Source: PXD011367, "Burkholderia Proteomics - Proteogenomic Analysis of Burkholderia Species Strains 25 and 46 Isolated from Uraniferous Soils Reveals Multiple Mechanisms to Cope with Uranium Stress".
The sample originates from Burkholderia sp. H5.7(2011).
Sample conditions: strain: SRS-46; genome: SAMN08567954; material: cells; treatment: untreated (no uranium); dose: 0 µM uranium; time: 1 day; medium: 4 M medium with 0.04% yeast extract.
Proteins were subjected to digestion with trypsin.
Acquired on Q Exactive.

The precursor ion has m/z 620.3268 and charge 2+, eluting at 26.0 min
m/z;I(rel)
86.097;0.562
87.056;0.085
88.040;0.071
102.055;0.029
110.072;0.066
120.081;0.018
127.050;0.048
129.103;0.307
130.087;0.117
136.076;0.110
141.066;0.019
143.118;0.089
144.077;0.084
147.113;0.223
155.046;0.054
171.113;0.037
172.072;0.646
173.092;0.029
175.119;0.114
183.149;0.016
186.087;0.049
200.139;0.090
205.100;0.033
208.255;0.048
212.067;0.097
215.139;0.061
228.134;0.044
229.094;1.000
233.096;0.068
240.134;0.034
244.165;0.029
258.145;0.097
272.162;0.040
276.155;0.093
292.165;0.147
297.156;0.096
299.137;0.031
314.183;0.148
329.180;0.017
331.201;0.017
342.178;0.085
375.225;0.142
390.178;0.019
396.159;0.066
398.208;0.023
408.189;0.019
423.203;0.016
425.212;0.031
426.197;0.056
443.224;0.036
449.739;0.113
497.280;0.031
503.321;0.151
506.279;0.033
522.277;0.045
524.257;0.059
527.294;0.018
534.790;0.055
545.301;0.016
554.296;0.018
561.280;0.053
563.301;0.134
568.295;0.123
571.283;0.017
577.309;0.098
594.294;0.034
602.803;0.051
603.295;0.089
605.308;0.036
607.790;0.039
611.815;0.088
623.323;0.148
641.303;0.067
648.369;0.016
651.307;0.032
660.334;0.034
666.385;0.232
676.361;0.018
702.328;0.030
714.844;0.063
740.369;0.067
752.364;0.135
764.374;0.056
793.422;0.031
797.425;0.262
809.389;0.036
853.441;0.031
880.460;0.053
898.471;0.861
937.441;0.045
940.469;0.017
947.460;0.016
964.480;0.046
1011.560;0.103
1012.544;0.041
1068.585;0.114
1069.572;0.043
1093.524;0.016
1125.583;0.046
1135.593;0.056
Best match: NGGITMYKVEK 0.99
PTMs: none
Theoretical neutral mass: 1238.6329 Da
Matched intensity: 75%
Backbone bonds with an ion: 10 of 10
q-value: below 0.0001
Order not shown by the fragments: none
Matched peaks: Imm-L/I = 86.10, a1 = 87.06, Imm-E = 102.06, y1-18 = 129.10, y1-17 = 130.09, Imm-Y = 136.08, GI-28 internal = 143.12, a2 = 144.08, y1 = 147.11, b2-17 = 155.05, GI internal = 171.11, b2 = 172.07, TM-28 internal = 205.10, b3-17 = 212.07, IT internal = 215.14, GGI internal = 228.13, b3 = 229.09, TM internal = 233.10, y2-18 = 258.15, GIT internal = 272.16, y2 = 276.16, YK internal = 292.17, a4 = 314.18, GGIT internal = 329.18, b4 = 342.18, y3 = 375.23, TMY internal = 396.16, MYK internal = 423.20, b5-18 = 425.21, b5-17 = 426.20, b5 = 443.22, y7^2+ = 449.74, y8-18^2+ = 497.28, y4 = 503.32, y8^2+ = 506.28, MYKV internal = 522.28, TMYK internal = 524.26, y9^2+ = 534.79, y10-18^2+ = 554.30, y10^2+ = 563.30, prec-17^2+ = 611.82, y5-18 = 648.37, y5 = 666.39, y6 = 797.43, y7-18 = 880.46, y7 = 898.47, b9-17 = 947.46, b9 = 964.48, y8 = 1011.56, y9 = 1068.59, b10 = 1093.52, y10 = 1125.58